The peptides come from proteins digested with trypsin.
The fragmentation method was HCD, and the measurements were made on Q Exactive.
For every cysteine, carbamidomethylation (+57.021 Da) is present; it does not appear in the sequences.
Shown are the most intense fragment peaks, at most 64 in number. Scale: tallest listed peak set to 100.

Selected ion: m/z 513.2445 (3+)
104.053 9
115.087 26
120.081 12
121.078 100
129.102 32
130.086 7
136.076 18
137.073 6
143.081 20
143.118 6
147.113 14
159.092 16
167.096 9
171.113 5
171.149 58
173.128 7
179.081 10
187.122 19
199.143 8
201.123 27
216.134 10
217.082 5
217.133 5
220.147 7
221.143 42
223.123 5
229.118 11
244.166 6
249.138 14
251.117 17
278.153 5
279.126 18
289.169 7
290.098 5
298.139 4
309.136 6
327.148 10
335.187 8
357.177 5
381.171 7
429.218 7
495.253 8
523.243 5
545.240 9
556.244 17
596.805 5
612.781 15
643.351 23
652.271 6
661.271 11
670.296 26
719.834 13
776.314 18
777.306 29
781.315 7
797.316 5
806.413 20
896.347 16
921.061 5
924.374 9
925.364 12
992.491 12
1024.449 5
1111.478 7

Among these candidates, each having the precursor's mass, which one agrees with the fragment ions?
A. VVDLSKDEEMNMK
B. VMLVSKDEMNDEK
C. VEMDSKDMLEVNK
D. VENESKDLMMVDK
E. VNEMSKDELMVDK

Candidate A: VVDLSKDEEMNMK.

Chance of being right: 0.99
Marked peaks: {"imm M": 104.053, "y(1)-H2O": 129.102, "y(1)-NH3": 130.086, "y(1)": 147.113, "a(2)": 171.149, "b(2)": 199.143, "y(2)": 278.153, "y(4)": 523.243, "y(9)^2": 556.244, "y(10)^2": 612.781, "y(5)": 652.271, "y(11)^2": 670.296, "y(12)^2": 719.834, "y(6)": 781.315, "y(7)": 896.347, "y(8)": 1024.449, "y(9)": 1111.478}